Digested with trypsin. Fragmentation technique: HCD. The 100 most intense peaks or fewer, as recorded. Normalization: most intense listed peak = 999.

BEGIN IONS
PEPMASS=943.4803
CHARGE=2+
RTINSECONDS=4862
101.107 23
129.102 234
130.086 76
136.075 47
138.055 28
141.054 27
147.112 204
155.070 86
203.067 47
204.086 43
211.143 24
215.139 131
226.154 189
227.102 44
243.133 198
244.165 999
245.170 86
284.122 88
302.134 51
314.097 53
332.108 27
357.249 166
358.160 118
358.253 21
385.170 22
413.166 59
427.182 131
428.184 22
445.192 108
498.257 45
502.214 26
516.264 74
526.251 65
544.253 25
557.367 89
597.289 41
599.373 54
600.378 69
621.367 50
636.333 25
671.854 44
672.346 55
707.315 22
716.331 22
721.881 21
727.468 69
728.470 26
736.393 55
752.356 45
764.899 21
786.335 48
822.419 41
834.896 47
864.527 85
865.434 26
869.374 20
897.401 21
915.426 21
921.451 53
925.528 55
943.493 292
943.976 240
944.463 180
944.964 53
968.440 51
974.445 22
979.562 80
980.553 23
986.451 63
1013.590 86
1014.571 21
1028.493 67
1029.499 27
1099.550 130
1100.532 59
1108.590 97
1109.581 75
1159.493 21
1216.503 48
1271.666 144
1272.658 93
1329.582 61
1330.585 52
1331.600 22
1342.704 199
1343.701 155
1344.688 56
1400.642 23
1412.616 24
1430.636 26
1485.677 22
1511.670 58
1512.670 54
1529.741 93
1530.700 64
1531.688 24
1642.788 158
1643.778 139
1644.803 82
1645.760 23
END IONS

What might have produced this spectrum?
1. LEDSVAYEDHGITVLPK | very high

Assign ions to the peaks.
147.112 y1+, 244.165 y2+, 357.249 y3+, 557.367 y5+, 727.468 y7+, 864.527 y8+, 979.562 y9+, 1108.590 y10+, 1271.666 y11+, 636.333 y11++, 1342.704 y12+, 671.854 y12++, 764.899 y14++, 822.419 y15++, 243.133 b2+, 358.160 b3+, 445.192 b4+, 544.253 b5+, 1159.493 b10+, 1216.503 b11+, 1329.582 b12+, 1430.636 b13+, 1529.741 b14+, 1642.788 b15+, 129.102 y1-H2O+, 130.086 y1-NH3+, 226.154 y2-H2O+, 427.182 b4-H2O+, 526.251 b5-H2O+, 597.289 b6-H2O+, 1412.616 b13-H2O+, 1511.670 b14-H2O+, 215.139 a2+, 516.264 a5+, 203.067 int. DS, 211.143 int. LP, 284.122 int. DSV-H2O, 302.134 int. DSV, 314.097 int. EDS-H2O, 332.108 int. EDS, 101.107 imm(K), 136.075 imm(Y), 245.170 y2+ isotope, 358.253 y3+ isotope, 428.184 b4-H2O+ isotope, 728.470 y7+ isotope, 1272.658 y11+ isotope, 1330.585 b12+ isotope, 1331.600 b12+ 2nd isotope, 1343.701 y12+ isotope, 1512.670 b14-H2O+ isotope, 1643.778 b15+ isotope